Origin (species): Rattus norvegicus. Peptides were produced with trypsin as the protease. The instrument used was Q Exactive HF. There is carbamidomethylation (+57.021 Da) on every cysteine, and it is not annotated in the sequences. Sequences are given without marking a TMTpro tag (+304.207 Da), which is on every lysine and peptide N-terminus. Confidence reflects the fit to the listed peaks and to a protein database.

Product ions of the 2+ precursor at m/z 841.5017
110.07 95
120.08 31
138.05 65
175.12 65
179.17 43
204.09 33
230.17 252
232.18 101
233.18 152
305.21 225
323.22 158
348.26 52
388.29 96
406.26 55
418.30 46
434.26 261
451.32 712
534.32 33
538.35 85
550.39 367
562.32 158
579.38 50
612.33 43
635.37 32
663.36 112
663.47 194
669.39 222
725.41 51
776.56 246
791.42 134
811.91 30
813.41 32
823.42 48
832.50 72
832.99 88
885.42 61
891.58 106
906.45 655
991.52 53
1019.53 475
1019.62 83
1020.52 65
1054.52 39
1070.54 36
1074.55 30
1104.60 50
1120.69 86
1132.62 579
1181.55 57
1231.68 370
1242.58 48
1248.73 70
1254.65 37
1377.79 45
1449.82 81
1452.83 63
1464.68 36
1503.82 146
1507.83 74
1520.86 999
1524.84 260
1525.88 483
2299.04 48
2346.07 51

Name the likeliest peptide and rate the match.
EQTQDLIVK (prob. 99%)

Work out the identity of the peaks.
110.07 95 ?
120.08 31 ?
138.05 65 ?
175.12 65 ?
179.17 43 ?
204.09 33 ?
230.17 252 ?
232.18 101 ?
233.18 152 ?
305.21 225 tag ion
323.22 158 ?
348.26 52 ?
388.29 96 ?
406.26 55 a1
418.30 46 ?
434.26 261 b1
451.32 712 y1
534.32 33 a2
538.35 85 ?
550.39 367 y2
562.32 158 b2
579.38 50 ?
612.33 43 ?
635.37 32 a3
663.36 112 b3
663.47 194 y3
669.39 222 ?
725.41 51 ?
776.56 246 y4
791.42 134 b4
811.91 30 ?
813.41 32 ?
823.42 48 ?
832.50 72 parent-H2O^2
832.99 88 parent-NH3^2
885.42 61 ?
891.58 106 y5
906.45 655 b5
991.52 53 ?
1019.53 475 b6
1019.62 83 ?
1020.52 65 ?
1054.52 39 ?
1070.54 36 ?
1074.55 30 ?
1104.60 50 ?
1120.69 86 y7
1132.62 579 b7
1181.55 57 ?
1231.68 370 b8
1242.58 48 ?
1248.73 70 ?
1254.65 37 ?
1377.79 45 ?
1449.82 81 ?
1452.83 63 ?
1464.68 36 ?
1503.82 146 ?
1507.83 74 ?
1520.86 999 ?
1524.84 260 ?
1525.88 483 ?
2299.04 48 ?
2346.07 51 ?

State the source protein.
Conserved oligomeric Golgi complex subunit 6 (Cog6, Q68FP9), residues 127 to 135.

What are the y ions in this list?
y1, y2, y3, y4, y5 and y7.

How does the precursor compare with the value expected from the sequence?
The mass error is -1.1 ppm, as the calculated m/z is 841.5026.